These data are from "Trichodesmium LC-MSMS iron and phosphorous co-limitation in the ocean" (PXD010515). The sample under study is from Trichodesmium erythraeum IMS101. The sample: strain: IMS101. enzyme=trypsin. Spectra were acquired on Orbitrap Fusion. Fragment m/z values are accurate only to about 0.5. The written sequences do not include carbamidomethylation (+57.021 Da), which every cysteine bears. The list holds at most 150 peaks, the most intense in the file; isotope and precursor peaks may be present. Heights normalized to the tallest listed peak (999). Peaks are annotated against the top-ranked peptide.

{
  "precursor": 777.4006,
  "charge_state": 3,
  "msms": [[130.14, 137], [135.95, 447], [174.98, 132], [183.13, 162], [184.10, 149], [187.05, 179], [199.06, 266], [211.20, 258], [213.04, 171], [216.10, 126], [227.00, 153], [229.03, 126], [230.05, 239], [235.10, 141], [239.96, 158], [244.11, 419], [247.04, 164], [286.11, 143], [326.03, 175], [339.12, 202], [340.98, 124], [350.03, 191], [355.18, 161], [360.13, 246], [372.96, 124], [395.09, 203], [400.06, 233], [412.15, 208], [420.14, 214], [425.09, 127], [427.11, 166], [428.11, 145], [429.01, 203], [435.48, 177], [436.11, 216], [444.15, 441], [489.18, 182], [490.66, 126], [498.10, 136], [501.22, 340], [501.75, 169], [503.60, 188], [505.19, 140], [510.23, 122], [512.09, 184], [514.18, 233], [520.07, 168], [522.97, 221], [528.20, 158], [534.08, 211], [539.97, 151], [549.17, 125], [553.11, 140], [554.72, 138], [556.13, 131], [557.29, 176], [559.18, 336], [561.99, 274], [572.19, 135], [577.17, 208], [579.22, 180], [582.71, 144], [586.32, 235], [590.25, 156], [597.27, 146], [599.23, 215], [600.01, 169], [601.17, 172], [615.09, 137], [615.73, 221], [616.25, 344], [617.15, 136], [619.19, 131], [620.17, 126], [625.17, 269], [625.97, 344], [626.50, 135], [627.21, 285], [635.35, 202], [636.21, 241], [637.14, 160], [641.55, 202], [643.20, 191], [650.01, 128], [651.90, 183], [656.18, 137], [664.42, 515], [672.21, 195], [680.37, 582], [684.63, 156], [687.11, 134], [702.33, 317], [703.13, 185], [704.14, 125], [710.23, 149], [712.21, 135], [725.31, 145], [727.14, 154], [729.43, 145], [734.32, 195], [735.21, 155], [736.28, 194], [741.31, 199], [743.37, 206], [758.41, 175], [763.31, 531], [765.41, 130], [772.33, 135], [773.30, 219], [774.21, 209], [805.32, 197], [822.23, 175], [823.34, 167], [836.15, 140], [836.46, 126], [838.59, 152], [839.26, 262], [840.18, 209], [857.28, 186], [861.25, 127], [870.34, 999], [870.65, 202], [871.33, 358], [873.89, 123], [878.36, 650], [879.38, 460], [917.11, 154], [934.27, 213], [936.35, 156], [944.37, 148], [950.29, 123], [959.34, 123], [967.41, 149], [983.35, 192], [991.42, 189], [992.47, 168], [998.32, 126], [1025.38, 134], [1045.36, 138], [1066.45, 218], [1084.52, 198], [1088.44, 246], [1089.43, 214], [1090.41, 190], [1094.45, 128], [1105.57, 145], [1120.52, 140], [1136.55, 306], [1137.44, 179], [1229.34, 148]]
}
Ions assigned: 135.95: Y immonium | 230.05: b2 | 244.11: y2 | 400.06: b4 | 444.15: y4 | 528.20: b5 | 559.18: y5 | 672.21: y6 | 773.30: y7 | 857.28: b8 | 870.34: y8 | 983.35: y9 | 1084.52: y10
Proposed peptides:
1) NDGLQNQSILYTLPTLDAEPK (confident, 99%)
PTMs: none; Precursor mass error: -0.1 ppm; Explained intensity: 14%; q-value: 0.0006; Taxon: Trichodesmium erythraeum; Stretches of unproven order: N1-D2, G3-L4, N6-S8, I9-Y11, A18-E19, P20-K21